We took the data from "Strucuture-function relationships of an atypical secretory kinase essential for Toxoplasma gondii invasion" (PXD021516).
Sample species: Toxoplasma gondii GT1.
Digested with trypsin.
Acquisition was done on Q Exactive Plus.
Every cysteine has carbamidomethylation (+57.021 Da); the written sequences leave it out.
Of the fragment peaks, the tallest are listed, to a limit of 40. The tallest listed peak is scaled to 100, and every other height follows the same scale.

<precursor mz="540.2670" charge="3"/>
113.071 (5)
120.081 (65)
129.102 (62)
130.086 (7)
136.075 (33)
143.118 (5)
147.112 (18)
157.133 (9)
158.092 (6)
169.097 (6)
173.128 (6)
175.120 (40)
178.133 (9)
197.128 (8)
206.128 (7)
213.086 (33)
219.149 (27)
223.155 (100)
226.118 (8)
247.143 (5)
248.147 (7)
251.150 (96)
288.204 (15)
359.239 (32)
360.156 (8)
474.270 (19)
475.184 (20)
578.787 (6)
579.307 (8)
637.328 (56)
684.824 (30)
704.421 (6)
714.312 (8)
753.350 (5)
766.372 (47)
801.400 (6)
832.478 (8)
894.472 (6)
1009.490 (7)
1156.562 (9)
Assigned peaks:
175.120  y1+ +R
288.204  y2+ +I
359.239  y3+ +A
474.270  y4+ +D
637.328  y5+ +Y
766.372  y6+ +E
894.472  y7+ +K
1009.490  y8+ +D
1156.562  y9+ +F
578.787  y9++
684.824  y11++ +PD
251.150  b2+ +HL
158.092  y1-NH3+
223.155  a2+
213.086  internal PD
360.156  internal PDF
475.184  internal PDFD
120.081  Imm-F
136.075  Imm-Y
Leading candidate: HLPDFDKEYDAIR
Confidence: 99%
Formula: C73H107N19O23; Monoisotopic mass: 1617.7787 Da; Precursor mass error: +0.3 ppm; Bond coverage: 10 of 12; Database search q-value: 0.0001; Species: Toxoplasma gondii; Precursor neutral mass: 1617.779 Da; Stretches of unproven order: H1-L2, P3-D4